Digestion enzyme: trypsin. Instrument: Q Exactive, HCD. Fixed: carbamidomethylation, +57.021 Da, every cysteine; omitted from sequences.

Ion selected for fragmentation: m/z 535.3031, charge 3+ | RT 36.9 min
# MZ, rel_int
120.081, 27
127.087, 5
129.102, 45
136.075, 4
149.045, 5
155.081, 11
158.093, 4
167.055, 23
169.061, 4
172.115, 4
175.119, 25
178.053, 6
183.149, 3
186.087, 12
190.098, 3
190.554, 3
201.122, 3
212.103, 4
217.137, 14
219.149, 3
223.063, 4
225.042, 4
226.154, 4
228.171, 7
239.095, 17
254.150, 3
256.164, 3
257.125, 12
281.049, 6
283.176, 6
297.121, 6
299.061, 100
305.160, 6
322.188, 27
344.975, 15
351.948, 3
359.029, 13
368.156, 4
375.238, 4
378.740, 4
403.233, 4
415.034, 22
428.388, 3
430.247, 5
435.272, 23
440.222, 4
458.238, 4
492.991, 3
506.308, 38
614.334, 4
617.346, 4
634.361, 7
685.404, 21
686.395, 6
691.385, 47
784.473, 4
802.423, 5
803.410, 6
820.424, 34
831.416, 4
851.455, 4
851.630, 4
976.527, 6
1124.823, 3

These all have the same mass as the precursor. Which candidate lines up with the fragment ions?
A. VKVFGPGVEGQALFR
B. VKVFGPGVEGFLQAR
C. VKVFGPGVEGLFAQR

Final answer: A, VKVFGPGVEGQALFR. The matched b and y ions number 11 for A, 8 for B and 8 for C.

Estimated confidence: 0.98
Peak labels:
m/z 120.081: imm(F)
m/z 127.087: internal GP-CO
m/z 155.081: internal GP
m/z 158.093: y1-NH3
m/z 175.119: y1
m/z 186.087: internal GQ
m/z 212.103: internal GPG
m/z 228.171: b2
m/z 254.150: internal PGV
m/z 257.125: internal GQA
m/z 305.160: y2-NH3
m/z 322.188: y2
m/z 375.238: internal KVF
m/z 435.272: y3
m/z 506.308: y4
m/z 617.346: y5-NH3
m/z 634.361: y5
m/z 685.404: b7
m/z 691.385: y6
m/z 784.473: b8
m/z 802.423: y7-H2O
m/z 803.410: y7-NH3
m/z 820.424: y7
m/z 976.527: y9